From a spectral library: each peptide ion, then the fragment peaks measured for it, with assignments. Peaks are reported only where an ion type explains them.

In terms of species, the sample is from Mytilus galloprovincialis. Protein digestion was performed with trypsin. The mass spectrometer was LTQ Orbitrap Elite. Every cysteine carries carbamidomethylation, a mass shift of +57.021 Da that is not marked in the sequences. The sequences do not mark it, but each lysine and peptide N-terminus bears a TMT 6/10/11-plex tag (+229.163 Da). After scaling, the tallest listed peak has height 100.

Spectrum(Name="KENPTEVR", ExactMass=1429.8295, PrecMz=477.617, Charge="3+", masses=np.array([112.0865, 158.0921, 175.1185, 230.1697, 257.1602, 274.1866, 328.1497, 403.2297, 504.2756, 559.4320, 584.3007, 601.3282, 688.4731, 698.3448, 715.3703, 844.4156, 1000.6165, 1010.6021, 1028.6112, 1157.6514, 1430.8341]), heights=np.array([8, 26, 100, 100, 16, 93, 8, 8, 11, 23, 8, 43, 23, 12, 21, 11, 28, 17, 25, 27, 17]), annotation=["immonium R-NH3", "y_1-NH3", "y_1", "cleaved tag", "y_2-NH3", "y_2", "int PTE", "y_3", "y_4", "a_1", "y_5-NH3", "y_5", "a_2", "y_6-NH3", "y_6", "y_7", "a_5", "b_5-H2O", "b_5", "b_6", "precursor"])
Probability: 0.99

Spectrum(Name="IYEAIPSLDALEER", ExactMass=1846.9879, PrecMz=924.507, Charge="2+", masses=np.array([175.1197, 230.1713, 304.1633, 315.2610, 343.2558, 364.1524, 413.2046, 484.2395, 607.3707, 617.3282, 635.3611, 706.4001, 819.4843, 932.4736, 1029.5269, 1231.6846, 1342.6799]), heights=np.array([30, 100, 24, 31, 39, 10, 23, 9, 14, 52, 43, 46, 28, 11, 29, 10, 9]), annotation=["y_1", "cleaved tag", "y_2", "a_1", "b_1", "int YEA", "int PSLD", "int PSLDA", "a_3", "y_5", "b_3", "b_4", "b_5", "y_8", "y_9", "b_9", "y_12"])
Probability: 0.90

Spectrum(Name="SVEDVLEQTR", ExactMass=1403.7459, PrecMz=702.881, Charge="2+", masses=np.array([101.0704, 102.0545, 112.0868, 158.0924, 175.1192, 230.1704, 259.1400, 276.1664, 289.2078, 317.2027, 344.1454, 388.2752, 404.2258, 416.2711, 457.2283, 517.3156, 545.3159, 642.3287, 646.3492, 660.3412, 731.4100, 745.4221, 759.4097, 844.4985, 860.4459, 872.4955, 973.5389, 989.4904, 1001.5346, 1088.5562, 1129.5900, 1404.7544]), heights=np.array([5, 5, 4, 13, 34, 73, 12, 4, 11, 25, 9, 6, 21, 9, 6, 3, 10, 4, 9, 100, 7, 41, 48, 4, 16, 25, 4, 13, 14, 9, 3, 18]), annotation=["immonium Q", "immonium E", "immonium R-NH3", "y_1-NH3", "y_1", "cleaved tag", "y_2-NH3", "y_2", "a_1", "b_1", "int VED", "a_2", "y_3", "b_2", "int EDVL", "a_3", "b_3", "b_4-H2O", "y_5", "b_4", "a_5", "y_6", "b_5", "a_6", "y_7", "b_6", "a_7", "y_8", "b_7", "y_9", "b_8", "precursor"])
Probability: 0.99

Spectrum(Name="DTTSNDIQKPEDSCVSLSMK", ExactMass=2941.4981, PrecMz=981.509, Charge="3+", masses=np.array([230.1703, 342.1305, 345.1973, 376.2758, 418.2502, 429.1606, 446.2448, 507.3151, 519.2955, 547.2914, 589.1885, 594.3484, 599.4048, 634.3257, 699.3881, 707.4327, 748.3657, 794.4642, 845.3795, 863.3950, 893.5349, 976.4765, 1053.5515, 1104.5385, 1140.5956, 1481.7166, 1802.9231]), heights=np.array([100, 4, 24, 22, 5, 3, 11, 12, 4, 10, 3, 26, 4, 8, 4, 10, 6, 24, 3, 70, 7, 12, 3, 24, 13, 38, 12]), annotation=["cleaved tag", "int PED", "b_1", "y_1", "a_2", "int PEDS", "b_2", "y_2", "a_3", "b_3", "int PEDSC", "y_3", "int IQK", "b_4", "int KPED", "y_4", "b_5", "y_5", "b_6-H2O", "b_6", "y_6", "b_7", "y_7", "b_8", "y_8", "y_11", "b_12"])
Probability: 0.99

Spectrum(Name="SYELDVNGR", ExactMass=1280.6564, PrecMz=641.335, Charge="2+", masses=np.array([136.0759, 158.0923, 175.1189, 230.1703, 232.1411, 289.2076, 317.2022, 329.1570, 346.1836, 452.2697, 480.2649, 581.3114, 609.3085, 673.3625, 722.3925, 837.4202, 965.4643, 1281.6592]), heights=np.array([67, 43, 32, 100, 10, 15, 17, 19, 12, 11, 14, 8, 54, 20, 16, 86, 8, 9]), annotation=["immonium Y", "y_1-NH3", "y_1", "cleaved tag", "y_2", "a_1", "b_1", "y_3-NH3", "y_3", "a_2", "b_2", "a_3", "b_3", "y_6", "b_4", "b_5", "y_8", "precursor"])
Probability: 0.99

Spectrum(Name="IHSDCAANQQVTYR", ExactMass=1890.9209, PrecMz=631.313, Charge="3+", masses=np.array([101.0703, 110.0711, 133.0430, 136.0756, 175.1190, 230.1702, 284.1762, 315.2592, 321.1559, 332.6848, 338.1822, 343.2543, 439.2295, 452.3159, 457.2237, 480.3125, 538.2986, 567.3455, 649.3295, 666.3574, 682.3719, 777.3894, 794.4155, 814.4060, 842.3984, 908.4597, 979.4955]), heights=np.array([7, 15, 16, 8, 16, 100, 9, 13, 7, 9, 6, 27, 13, 22, 5, 36, 14, 6, 5, 12, 74, 8, 9, 34, 30, 14, 7]), annotation=["immonium Q", "immonium H", "immonium C(cam)", "immonium Y", "y_1", "cleaved tag", "b_3 2+", "a_1", "y_2-NH3", "b_4-H2O 2+", "y_2", "b_1", "y_3", "a_2", "b_6 2+", "b_2", "y_4", "b_3", "y_5-NH3", "y_5", "b_4", "y_6-NH3", "y_6", "a_5", "b_5", "y_7", "y_8"])
Probability: 0.99